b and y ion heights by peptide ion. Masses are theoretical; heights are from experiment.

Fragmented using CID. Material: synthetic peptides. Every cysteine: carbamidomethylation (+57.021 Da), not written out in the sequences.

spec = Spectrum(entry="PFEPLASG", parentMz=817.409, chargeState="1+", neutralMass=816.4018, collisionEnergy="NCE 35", mz_values=[742.377,720.356,655.345,584.308,573.288,471.224,444.245,374.171,245.128], intensity_values=[55.0,1.0,100.0,18.0,8.0,5.0,92.0,21.0,3.0], ann=["b7","y7","b6","b5","y6","b4","y5","b3","b2"])

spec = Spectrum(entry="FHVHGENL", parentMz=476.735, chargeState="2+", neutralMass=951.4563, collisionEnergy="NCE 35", mz_values=[821.369,805.395,707.326,668.336,578.283,569.268,521.262,432.209,411.188,403.201,384.203,375.187,354.167,285.135,246.145], intensity_values=[9.5,2.4,23.8,31.0,7.1,9.5,21.4,16.7,100.0,35.7,16.7,7.1,2.4,33.3,21.4], ann=["b7","y7","b6","y6","b5","y5","b4","y4","b7(2+)","y7(2+)","b3","y3","b6(2+)","b2","y2"])

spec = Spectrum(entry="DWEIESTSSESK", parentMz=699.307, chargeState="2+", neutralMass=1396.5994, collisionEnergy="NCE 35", mz_values=[1251.501,1164.469,1096.500,1035.427,967.458,948.395,861.362,854.374,760.315,725.331,673.283,641.794,638.299,548.754,544.240,537.251,450.219,431.156,363.187,302.114,234.145], intensity_values=[4.0,4.0,47.0,2.0,64.0,7.0,6.0,100.0,12.0,61.0,34.0,3.0,19.0,1.0,33.0,22.0,19.0,56.0,4.0,34.0,5.0], ann=["b11","b10","y10","b9","y9","b8","b7","y8","b6","y7","b5","y11(2+)","y6","y10(2+)","b4","y5","y4","b3","y3","b2","y2"])

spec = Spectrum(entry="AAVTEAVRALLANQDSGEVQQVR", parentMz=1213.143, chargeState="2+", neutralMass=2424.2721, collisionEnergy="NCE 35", mz_values=[1895.982,1796.914,1627.840,1610.850,1556.803,1523.818,1443.719,1408.791,1330.635,1280.732,1259.597,1177.625,1166.689,1145.555,1142.106,1126.088,1095.652,1092.572,1076.553,1042.048,1017.496,1012.524,982.568,977.527,948.495,942.008,902.469,898.961,892.474,869.484,834.439,815.437,805.928,798.447,778.905,762.412,758.416,722.363,665.821,630.302,629.373,583.848,543.277,530.305,472.240], intensity_values=[3.0,12.0,10.0,5.0,8.0,100.0,9.0,5.0,18.0,8.0,10.0,9.0,16.0,8.0,3.0,7.0,15.0,8.0,5.0,9.0,4.0,2.0,12.0,16.0,3.0,3.0,95.0,2.0,4.0,5.0,2.0,6.0,2.0,8.0,2.0,1.0,3.0,2.0,1.0,3.0,14.0,1.0,2.0,3.0,3.0], ann=["b19","b18","y15","b16","y14","b15","y13","b14","y12","b13","y11","y22(2+)","b12","y10","y21(2+)","b22(2+)","b11","y20(2+)","b21(2+)","y19(2+)","y9","b20(2+)","b10","y18(2+)","b19(2+)","y17(2+)","y8","b18(2+)","y16(2+)","b9","b17(2+)","y7","b16(2+)","b8","y14(2+)","b15(2+)","y6","y13(2+)","y12(2+)","y11(2+)","y5","b12(2+)","b6","y4","b5"])

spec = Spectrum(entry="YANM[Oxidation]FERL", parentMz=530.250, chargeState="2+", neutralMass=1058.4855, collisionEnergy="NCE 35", mz_values=[928.398,896.429,825.392,772.297,711.349,643.254,564.314,496.186,464.703,448.718,417.246,413.200,356.178,349.151,288.203,235.108], intensity_values=[3.0,14.0,100.0,12.0,25.0,8.0,58.0,22.0,75.0,11.0,27.0,88.0,3.0,13.0,38.0,30.0], ann=["b7","y7","y6","b6","y5","b5","y4","b4","b7(2+)","y7(2+)","y3","y6(2+)","y5(2+)","b3","y2","b2"])

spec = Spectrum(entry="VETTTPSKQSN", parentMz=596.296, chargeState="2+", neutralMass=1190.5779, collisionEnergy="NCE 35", mz_values=[1059.532,972.500,963.474,862.427,844.441,761.379,716.346,660.331,563.278,546.762,532.261,530.269,486.753,482.241,476.246,431.214,348.151,330.166,229.118,220.093], intensity_values=[12.0,13.0,20.0,7.0,7.0,13.0,1.0,100.0,3.0,3.0,21.0,10.0,16.0,6.0,2.0,2.0,2.0,8.0,7.0,4.0], ann=["b10","b9","y9","y8","b8","y7","b7","y6","y5","y10(2+)","b5","b10(2+)","b9(2+)","y9(2+)","y4","b4","y3","b3","b2","y2"])

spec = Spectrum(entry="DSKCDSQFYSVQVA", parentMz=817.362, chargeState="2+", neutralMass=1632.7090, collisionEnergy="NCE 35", mz_values=[1445.600,1317.542,1303.562,1218.473,1131.441,1028.505,968.378,941.473,821.309,772.838,759.848,723.304,716.332,693.251,666.346,659.274,606.219,566.224,503.282,491.192,484.693,416.250,331.161,317.182], intensity_values=[5.0,24.0,2.0,9.0,33.0,3.0,18.0,3.0,3.0,100.0,24.0,36.0,10.0,5.0,12.0,6.0,6.0,2.0,8.0,3.0,1.0,3.0,2.0,7.0], ann=["b12","b11","y11","b10","b9","y9","b8","y8","b7","b13(2+)","y13(2+)","b12(2+)","y12(2+)","b6","y6","b11(2+)","b5","b9(2+)","y5","b4","b8(2+)","y4","b3","y3"])

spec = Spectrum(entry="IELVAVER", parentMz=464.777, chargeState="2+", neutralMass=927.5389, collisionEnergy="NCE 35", mz_values=[815.462,686.420,625.392,573.336,526.324,474.267,455.286,403.230,356.218,343.713,304.162,243.134,175.119], intensity_values=[4.0,100.0,3.0,26.0,5.0,34.0,22.0,10.0,17.0,24.0,4.0,48.0,2.0], ann=["y7","y6","b6","y5","b5","y4","b4","y3","b3","y6(2+)","y2","b2","y1"])

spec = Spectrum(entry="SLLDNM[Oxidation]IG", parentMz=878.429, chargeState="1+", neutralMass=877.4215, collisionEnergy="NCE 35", mz_values=[803.397,690.313,678.313,565.229,543.277,450.202,429.234,336.159], intensity_values=[100.0,51.0,41.0,9.0,6.0,9.0,2.0,3.0], ann=["b7","b6","y6","y5","b5","y4","b4","y3"])

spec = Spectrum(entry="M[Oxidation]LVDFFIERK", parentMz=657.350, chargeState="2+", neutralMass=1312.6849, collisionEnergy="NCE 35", mz_values=[1167.587,1166.657,1053.573,1011.486,954.504,882.443,839.477,769.359,692.409,622.291,584.297,583.832,545.341,527.290,477.756,475.222,432.257,420.242,360.195,303.214,261.127], intensity_values=[9.0,3.0,37.0,11.0,75.0,4.0,100.0,4.0,31.0,6.0,9.0,2.0,20.0,24.0,5.0,43.0,15.0,6.0,38.0,24.0,24.0], ann=["b9","y9","y8","b8","y7","b7","y6","b6","y5","b5","b9(2+)","y9(2+)","y4","y8(2+)","y7(2+)","b4","y3","y6(2+)","b3","y2","b2"])

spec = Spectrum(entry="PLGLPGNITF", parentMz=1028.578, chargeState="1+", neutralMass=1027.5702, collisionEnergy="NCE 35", mz_values=[863.499,818.441,762.451,761.419,649.367,648.335,535.324,478.302,381.250], intensity_values=[11.0,5.0,27.0,6.0,9.0,100.0,7.0,1.0,2.0], ann=["b9","y8","b8","y7","b7","y6","b6","b5","b4"])